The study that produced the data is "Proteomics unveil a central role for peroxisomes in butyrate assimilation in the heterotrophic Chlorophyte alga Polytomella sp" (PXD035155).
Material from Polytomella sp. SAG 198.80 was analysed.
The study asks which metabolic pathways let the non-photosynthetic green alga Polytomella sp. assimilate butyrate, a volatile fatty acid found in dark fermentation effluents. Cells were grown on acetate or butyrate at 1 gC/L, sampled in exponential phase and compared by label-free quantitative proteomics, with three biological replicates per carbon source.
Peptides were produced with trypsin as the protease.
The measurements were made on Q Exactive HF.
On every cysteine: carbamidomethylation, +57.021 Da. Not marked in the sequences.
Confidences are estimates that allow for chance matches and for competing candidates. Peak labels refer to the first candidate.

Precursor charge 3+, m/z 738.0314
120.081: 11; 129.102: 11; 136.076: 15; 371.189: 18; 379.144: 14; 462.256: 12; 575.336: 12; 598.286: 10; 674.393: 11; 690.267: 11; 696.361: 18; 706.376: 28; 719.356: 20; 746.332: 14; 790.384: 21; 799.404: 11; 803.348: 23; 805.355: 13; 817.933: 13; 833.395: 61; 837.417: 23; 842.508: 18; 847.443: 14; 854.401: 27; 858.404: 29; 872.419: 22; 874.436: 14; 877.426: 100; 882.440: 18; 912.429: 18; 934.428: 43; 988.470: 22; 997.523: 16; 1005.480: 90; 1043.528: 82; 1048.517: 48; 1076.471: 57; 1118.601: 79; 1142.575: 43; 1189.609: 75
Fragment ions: 719.356 y6, 790.384 y7, 877.426 y8, 1118.601 y10, 696.361 y13++, 912.429 b17++, 129.102 y1-H2O, 690.267 b6-H2O, 803.348 b7-H2O, 1076.471 b10-H2O, 136.076 imm. Y
Leading candidate: QASYEEIMAALKSASENELK [90%]
PTMs: none
Chemical formula: C94H154N24O35S
Theoretical neutral mass: 2211.0729 Da
Share of listed intensity explained: 31%
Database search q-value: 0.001
Precursor neutral mass: 2211.072 Da
Order not fixed by the main ion series: Q1-I7, M8-A10, L11-K12, S15-N17, E18-K20